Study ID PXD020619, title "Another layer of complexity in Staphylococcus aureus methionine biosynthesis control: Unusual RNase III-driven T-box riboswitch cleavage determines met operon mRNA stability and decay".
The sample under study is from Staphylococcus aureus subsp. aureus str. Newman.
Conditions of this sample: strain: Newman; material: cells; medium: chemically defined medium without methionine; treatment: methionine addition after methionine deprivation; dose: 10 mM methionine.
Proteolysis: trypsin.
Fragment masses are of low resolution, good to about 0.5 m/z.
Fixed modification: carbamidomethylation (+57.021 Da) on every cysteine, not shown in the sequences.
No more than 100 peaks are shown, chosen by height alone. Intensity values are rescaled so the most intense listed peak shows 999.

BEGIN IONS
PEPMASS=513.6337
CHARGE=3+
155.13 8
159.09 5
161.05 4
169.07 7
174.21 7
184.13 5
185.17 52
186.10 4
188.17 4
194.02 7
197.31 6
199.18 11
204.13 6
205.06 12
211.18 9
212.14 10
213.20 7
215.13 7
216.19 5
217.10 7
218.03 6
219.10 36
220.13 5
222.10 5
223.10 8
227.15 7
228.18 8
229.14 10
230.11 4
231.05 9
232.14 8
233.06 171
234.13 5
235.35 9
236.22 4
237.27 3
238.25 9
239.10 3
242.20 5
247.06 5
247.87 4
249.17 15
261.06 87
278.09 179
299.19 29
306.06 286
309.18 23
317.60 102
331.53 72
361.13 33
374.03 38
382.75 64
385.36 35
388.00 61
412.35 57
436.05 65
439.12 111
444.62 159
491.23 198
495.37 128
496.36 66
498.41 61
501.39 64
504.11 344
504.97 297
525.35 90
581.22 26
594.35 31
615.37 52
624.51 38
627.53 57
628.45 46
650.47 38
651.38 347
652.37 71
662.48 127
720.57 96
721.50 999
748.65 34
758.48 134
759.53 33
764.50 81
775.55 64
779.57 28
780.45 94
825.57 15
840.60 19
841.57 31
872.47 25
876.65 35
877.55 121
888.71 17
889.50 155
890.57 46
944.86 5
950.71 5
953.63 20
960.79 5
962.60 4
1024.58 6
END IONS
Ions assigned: y7-H2O²⁺ or y7-NH3²⁺ = 317.60; y8²⁺ = 382.75; y9²⁺ = 439.12; b8²⁺ = 444.62; y7 or y13²⁺ = 651.38; b6 = 662.48; b7-NH3 = 758.48; b7-NH3 13C = 759.53; y8 = 764.50; b7 = 775.55; y9 = 877.55
Best candidate: TK[Label:13C(6)15N(2)]NNPVLIGEPGVGK[Label:13C(6)15N(2)] (75%) or none of these (25%)
Observed mass: 1537.879 Da